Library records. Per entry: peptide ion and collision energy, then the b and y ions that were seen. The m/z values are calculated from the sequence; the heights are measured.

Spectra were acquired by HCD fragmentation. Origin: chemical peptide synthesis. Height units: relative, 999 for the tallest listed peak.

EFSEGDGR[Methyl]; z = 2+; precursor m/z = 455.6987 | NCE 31
189.13: 50 <y1>
246.16: 709 <y2>
277.12: 70 <b2>
317.64: 30 <y6 2+>
361.18: 120 <y3>
418.20: 999 <y4>
547.25: 360 <y5>
634.28: 989 <y6>
781.35: 40 <y7>

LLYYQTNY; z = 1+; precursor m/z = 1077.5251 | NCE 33
182.08: 20 <y1>
227.18: 999 <b2>
296.12: 140 <y2>
390.24: 869 <b3>
397.17: 170 <y3>
525.23: 80 <y4>
553.30: 130 <b4>
681.36: 40 <b5>
688.29: 30 <y5>
782.41: 40 <b6>

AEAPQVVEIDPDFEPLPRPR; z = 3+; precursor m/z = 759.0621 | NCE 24
201.09: 432 <b2>
272.12: 189 <b3>
368.23: 81 <y6 2+>
497.24: 54 <b5>
506.29: 135 <y8 2+>
596.30: 189 <b6>
612.33: 756 <y10 2+>
669.84: 189 <y11 2+>
695.37: 81 <b7>
726.39: 216 <y12 2+>
735.46: 27 <y6>
790.91: 540 <y13 2+>
840.44: 999 <y14 2+>
889.98: 594 <y15 2+>
954.00: 162 <y16 2+>
1002.53: 702 <y17 2+>
1011.57: 27 <y8>
1038.05: 216 <y18 2+>
1223.65: 81 <y10>

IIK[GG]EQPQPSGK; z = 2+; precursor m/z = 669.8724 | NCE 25
147.11: 30 <y1>
204.13: 60 <y2>
227.18: 160 <b2>
291.17: 40 <y3>
388.22: 599 <y4>
469.31: 270 <b3>
516.28: 20 <y5>
556.79: 979 <y9 2+>
598.36: 120 <b4>
613.33: 999 <y6>
726.41: 270 <b5>
741.39: 150 <y7>
823.47: 20 <b6>
870.43: 549 <y8>
951.53: 340 <b7>
1048.58: 20 <b8>
1112.57: 430 <y9>
1135.61: 50 <b9>
1192.63: 20 <b10>
1225.65: 10 <y10>

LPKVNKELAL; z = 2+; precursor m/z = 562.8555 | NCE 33
132.10: 310 <y1>
203.14: 240 <y2>
211.14: 250 <b2>
339.24: 90 <b3>
405.25: 190 <b7 2+>
438.31: 70 <b4>
457.79: 200 <y8 2+>
461.79: 80 <b8 2+>
497.31: 140 <b9 2+>
506.31: 999 <y9 2+>
680.45: 50 <b6>
687.40: 140 <y6>
786.47: 190 <y7>
809.49: 200 <b7>
914.57: 270 <y8>
922.57: 80 <b8>
1011.62: 110 <y9>

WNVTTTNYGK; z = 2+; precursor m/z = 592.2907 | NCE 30
147.11: 120 <y1>
204.13: 150 <y2>
301.13: 689 <b2>
367.20: 170 <y3>
400.20: 100 <b3>
481.24: 140 <y4>
499.25: 30 <y9 2+>
582.29: 250 <y5>
683.34: 480 <y6>
784.38: 999 <y7>
883.45: 759 <y8>
997.49: 450 <y9>

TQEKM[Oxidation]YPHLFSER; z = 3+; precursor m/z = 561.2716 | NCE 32
175.12: 559 <y1>
230.11: 629 <b2>
359.16: 140 <b3>
391.19: 210 <y3>
394.71: 170 <y6 2+>
399.18: 120 <b6 2+>
443.23: 340 <y7 2+>
516.23: 200 <b8 2+>
524.76: 140 <y8 2+>
538.26: 909 <y4>
572.78: 50 <b9 2+>
598.28: 200 <y9 2+>
634.29: 60 <b5>
651.35: 999 <y5>
662.33: 430 <y10 2+>
726.85: 519 <y11 2+>
788.40: 290 <y6>
797.35: 70 <b6>
885.46: 869 <y7>
1048.52: 280 <y8>
1195.56: 90 <y9>

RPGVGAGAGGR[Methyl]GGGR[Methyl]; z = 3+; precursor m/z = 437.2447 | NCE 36
189.13: 90 <y1>
246.16: 20 <y2>
265.66: 10 <y5 2+>
269.66: 30 <b6 2+>
298.17: 60 <b7 2+>
303.18: 60 <y3>
311.18: 40 <b3>
322.68: 20 <y7 2+>
333.69: 30 <b8 2+>
358.20: 20 <y8 2+>
360.20: 470 <y4>
362.20: 20 <b9 2+>
386.71: 50 <y9 2+>
410.25: 20 <b4>
422.23: 60 <y10 2+>
450.74: 330 <y11 2+>
467.27: 130 <b5>
475.77: 20 <b11 2+>
500.28: 160 <y12 2+>
528.79: 490 <y13 2+>
538.31: 70 <b6>
561.30: 80 <b14 2+>
577.31: 999 <y14 2+>
595.33: 290 <b7>
666.37: 50 <b8>
723.39: 50 <b9>
780.41: 90 <b10>
900.48: 10 <y11>

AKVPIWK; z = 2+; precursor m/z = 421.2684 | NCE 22
147.11: 70 <y1>
200.14: 470 <b2>
299.21: 310 <b3>
333.19: 170 <y2>
385.75: 170 <y6 2+>
446.28: 30 <y3>
509.34: 30 <b5>
543.33: 999 <y4>
642.40: 919 <y5>
695.42: 50 <b6>
770.49: 20 <y6>

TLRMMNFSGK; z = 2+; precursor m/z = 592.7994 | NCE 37
147.11: 689 <y1>
204.13: 919 <y2>
215.14: 150 <b2>
291.17: 569 <y3>
371.24: 230 <b3>
374.19: 80 <b6 2+>
438.23: 120 <y4>
502.28: 120 <b4>
542.28: 50 <y9 2+>
552.28: 90 <y5>
633.32: 280 <b5>
683.32: 50 <y6>
747.36: 999 <b6>
814.36: 60 <y7>
894.43: 240 <b7>
970.46: 60 <y8>
981.46: 260 <b8>
1038.49: 200 <b9>

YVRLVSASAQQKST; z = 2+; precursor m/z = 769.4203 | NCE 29
207.10: 30 <y2>
263.14: 30 <b2>
335.19: 390 <y3>
419.24: 100 <b3>
438.75: 50 <b8 2+>
463.25: 120 <y4>
474.27: 40 <b9 2+>
532.32: 50 <b4>
538.30: 110 <b10 2+>
591.31: 40 <y5>
602.33: 120 <b11 2+>
631.39: 300 <b5>
638.35: 20 <y12 2+>
662.35: 40 <y6>
666.38: 130 <b12 2+>
687.89: 30 <y13 2+>
709.89: 999 <b13 2+>
718.42: 100 <b6>
749.38: 60 <y7>
789.46: 240 <b7>
820.42: 20 <y8>
876.49: 240 <b8>
907.45: 70 <y9>
947.53: 480 <b9>
1006.52: 20 <y10>
1075.59: 779 <b10>
1119.60: 10 <y11>
1203.65: 799 <b11>
1331.74: 30 <b12>